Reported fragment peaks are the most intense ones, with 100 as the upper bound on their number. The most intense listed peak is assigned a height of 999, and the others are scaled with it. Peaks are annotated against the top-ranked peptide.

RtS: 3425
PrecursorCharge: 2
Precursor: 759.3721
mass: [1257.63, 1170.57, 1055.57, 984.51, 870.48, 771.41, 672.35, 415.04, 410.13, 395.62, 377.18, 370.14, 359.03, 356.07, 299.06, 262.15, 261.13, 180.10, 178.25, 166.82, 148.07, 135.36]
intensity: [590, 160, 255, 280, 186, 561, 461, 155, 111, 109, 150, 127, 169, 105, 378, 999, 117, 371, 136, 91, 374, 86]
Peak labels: b2 261.13; y6 672.35; y7 771.41; y8 870.48; y10 1055.57; y12 1257.63
Best hit: LM[+15.9949]SDANVVSQNPAR, 0.99
Molecular formula: C61H104N20O23S
Calculated monoisotopic mass: 1516.7304 Da
Matched intensity: 36%
Species: Caenorhabditis elegans
Order taken from the database: L1-M2, S3-D4, A5-N6, S9-R14

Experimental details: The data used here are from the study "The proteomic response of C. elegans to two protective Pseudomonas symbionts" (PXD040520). Biological source: Caenorhabditis elegans. Experimental condition: material: whole body; genotype: wild type; treatment: Pseudomonas lurida MYb11; time: 12 h post L4 (young adult); medium: peptone-free medium plates. Digested with trypsin. Acquired on Orbitrap Fusion Lumos with HCD.